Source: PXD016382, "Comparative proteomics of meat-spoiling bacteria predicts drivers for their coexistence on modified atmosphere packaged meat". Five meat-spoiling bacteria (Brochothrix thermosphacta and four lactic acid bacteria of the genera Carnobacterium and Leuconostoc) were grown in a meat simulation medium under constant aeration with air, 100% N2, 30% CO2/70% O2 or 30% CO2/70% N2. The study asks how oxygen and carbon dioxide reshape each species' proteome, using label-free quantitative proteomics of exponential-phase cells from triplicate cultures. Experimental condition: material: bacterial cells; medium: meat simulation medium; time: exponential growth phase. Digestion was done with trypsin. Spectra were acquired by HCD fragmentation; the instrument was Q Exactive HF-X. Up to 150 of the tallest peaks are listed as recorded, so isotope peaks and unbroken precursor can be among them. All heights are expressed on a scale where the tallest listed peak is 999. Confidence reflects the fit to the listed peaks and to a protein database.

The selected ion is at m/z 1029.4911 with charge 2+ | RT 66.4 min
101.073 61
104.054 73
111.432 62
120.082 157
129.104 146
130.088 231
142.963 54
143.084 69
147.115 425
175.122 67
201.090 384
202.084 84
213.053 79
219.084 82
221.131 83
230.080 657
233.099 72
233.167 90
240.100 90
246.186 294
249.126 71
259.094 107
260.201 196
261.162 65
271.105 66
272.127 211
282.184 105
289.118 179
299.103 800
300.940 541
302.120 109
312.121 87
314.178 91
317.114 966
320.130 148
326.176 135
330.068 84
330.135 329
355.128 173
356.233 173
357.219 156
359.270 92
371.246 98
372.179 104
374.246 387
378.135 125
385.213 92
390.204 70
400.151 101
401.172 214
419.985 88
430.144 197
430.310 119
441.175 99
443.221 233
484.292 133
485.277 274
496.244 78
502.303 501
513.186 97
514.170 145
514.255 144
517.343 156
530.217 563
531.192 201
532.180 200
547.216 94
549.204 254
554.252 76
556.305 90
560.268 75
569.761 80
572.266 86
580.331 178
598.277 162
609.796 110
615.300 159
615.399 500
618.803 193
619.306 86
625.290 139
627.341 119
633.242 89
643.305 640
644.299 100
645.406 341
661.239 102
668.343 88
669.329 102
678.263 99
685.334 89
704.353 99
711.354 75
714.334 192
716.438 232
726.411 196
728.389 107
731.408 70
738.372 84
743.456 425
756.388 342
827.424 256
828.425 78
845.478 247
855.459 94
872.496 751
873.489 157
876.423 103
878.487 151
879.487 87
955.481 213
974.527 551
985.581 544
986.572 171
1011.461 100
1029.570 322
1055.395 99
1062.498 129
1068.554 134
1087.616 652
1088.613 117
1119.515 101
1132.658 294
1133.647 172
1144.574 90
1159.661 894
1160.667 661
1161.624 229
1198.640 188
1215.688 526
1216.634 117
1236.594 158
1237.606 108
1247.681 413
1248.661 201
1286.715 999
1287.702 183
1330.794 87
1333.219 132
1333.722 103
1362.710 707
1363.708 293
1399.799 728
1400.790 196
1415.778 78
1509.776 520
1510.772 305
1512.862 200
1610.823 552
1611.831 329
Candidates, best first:
1. DNSMTFDDFLEQLQQVK 0.99
Mods: none
Elemental formula: C89H136N22O32S
Precursor error: +12.9 ppm
Matched intensity: 39%
Protein match: Signal recognition particle protein (ffh, A0A1D2K7G6)
Position in protein: 326-342
Taxon: Brochothrix thermosphacta
Residues whose order the peaks leave open: D1-N2
Assigned peaks: immonium Q 101.07, immonium M 104.05, immonium F 120.08, y1-H2O 129.10, y1-NH3 130.09, y1 147.12, a2 202.08, b2-NH3 213.05, b2 230.08, y2 246.19, a3 289.12, b3-H2O 299.10, int SMT-H2O 302.12, b3 317.11, int SMT 320.13, y3-H2O 356.23, y3-NH3 357.22, y3 374.25, int FDD 378.14, b4-H2O 430.14, y8-H2O 2+ 484.29, y4-NH3 485.28, y4 502.30, b5-H2O 531.19, b5-NH3 532.18, b5 549.20, y5 615.40, b6-H2O 678.26, y6 743.46, y7-NH3 855.46, y7 872.50, y8 985.58, b9-H2O 1055.40, y9 1132.66, y10 1247.68, y11 1362.71, y11 isotope 1363.71, y12 1509.78, y12 isotope 1510.77, y13 1610.82, y13 isotope 1611.83